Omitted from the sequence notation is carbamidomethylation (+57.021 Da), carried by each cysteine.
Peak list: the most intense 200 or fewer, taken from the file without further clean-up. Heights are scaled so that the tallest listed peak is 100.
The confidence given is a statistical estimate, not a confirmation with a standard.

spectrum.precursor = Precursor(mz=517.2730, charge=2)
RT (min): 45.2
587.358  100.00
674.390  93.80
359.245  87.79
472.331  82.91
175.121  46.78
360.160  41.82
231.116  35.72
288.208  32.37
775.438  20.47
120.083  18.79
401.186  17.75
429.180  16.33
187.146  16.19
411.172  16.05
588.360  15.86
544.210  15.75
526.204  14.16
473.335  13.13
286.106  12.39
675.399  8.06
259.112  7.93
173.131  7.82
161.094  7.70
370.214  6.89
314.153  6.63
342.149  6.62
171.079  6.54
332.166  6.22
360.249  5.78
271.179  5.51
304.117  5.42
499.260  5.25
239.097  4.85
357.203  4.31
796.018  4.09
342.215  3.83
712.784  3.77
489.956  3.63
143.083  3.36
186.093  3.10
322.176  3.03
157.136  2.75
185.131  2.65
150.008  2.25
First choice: [Gln->pyro-Glu]-QFTSDIALR [99%]
Modified residues: cyclisation to pyroglutamate on the N-terminus
Mass error: +7.2 ppm
Explained intensity: 83%
Backbone bonds with an ion: 7 of 8
Order not fixed by the main ion series: Q1-F2
Matched peaks:
587.358	y5
674.390	y6
359.245	y3
472.331	y4
175.121	y1
360.160	b3
231.116	a2
288.208	y2
775.438	y7
120.083	immonium F
429.180	b4-H2O
588.360	y5 M+1
544.210	b5-H2O
473.335	y4 M+1
286.106	TSD-H2O internal
675.399	y6 M+1
259.112	b2
342.149	b3-H2O
332.166	a3
360.249	y3 M+1
271.179	y2-NH3
304.117	TSD internal
342.215	y3-NH3
157.136	IA-CO internal
185.131	IA internal

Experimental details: Organism of origin: Homo sapiens. Proteolytic enzyme: trypsin. Precursors were fragmented using HCD.